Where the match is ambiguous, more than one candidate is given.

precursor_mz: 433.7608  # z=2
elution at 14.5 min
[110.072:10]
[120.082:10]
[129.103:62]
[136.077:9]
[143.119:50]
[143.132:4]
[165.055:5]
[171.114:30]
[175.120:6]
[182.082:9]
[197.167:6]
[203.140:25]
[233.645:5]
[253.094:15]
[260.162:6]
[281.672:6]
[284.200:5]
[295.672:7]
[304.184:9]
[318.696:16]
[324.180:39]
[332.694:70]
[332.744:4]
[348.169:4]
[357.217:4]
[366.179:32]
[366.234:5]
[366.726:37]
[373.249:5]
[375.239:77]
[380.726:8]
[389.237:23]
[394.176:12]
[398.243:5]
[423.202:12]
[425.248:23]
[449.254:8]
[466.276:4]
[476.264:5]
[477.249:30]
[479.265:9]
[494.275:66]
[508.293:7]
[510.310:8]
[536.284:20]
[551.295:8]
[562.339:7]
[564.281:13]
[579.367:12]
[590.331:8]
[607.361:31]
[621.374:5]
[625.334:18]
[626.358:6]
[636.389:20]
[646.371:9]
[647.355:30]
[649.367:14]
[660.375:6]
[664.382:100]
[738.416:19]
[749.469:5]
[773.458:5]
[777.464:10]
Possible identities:
#1 KIDHIGIA [0.99]
Modified residues: none
Theoretical neutral mass: 865.5022 Da
Explained intensity: 66%
Bond coverage: 7 of 7
Protein match: Methylmalonyl-CoA epimerase (SAMN02745219_00418, A0A1M6BJE1)
Position in protein: 6-13
Specificity: one end was not made by the enzyme
Stretches of unproven order: none
Fragment annotation: b6 = 664.38; b6²⁺ = 332.69; b4 = 494.28; int. IG-CO = 143.12; b6-NH3²⁺ = 324.18; int. IDH = 366.18; b5 = 607.36; int. IG = 171.11; b4-NH3 = 477.25; b6-NH3 = 647.36; y2 = 203.14; precursor-NH3²⁺ = 425.25; b7²⁺ = 389.24; a6 = 636.39; y7 = 738.42; y6 = 625.33; int. DH = 253.09; a5 = 579.37; int. DHIG = 423.20; imm H = 110.07; b7 = 777.46; b6-H2O = 646.37; int. IDHI = 479.27; b5²⁺ = 304.18; b5-NH3 = 590.33; b7-NH3²⁺ = 380.73; y5 = 510.31; b5-NH3²⁺ = 295.67; y3 = 260.16; a7 = 749.47; y4 = 373.25; int. IGI = 284.20; b4-H2O = 476.26; a4 = 466.28; b3 = 357.22

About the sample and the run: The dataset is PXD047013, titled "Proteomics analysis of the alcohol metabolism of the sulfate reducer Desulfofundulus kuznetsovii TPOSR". The sample comes from Desulfofundulus sp. TPOSR. Protease for the digest: trypsin. Measured on Orbitrap Exploris 480 (HCD).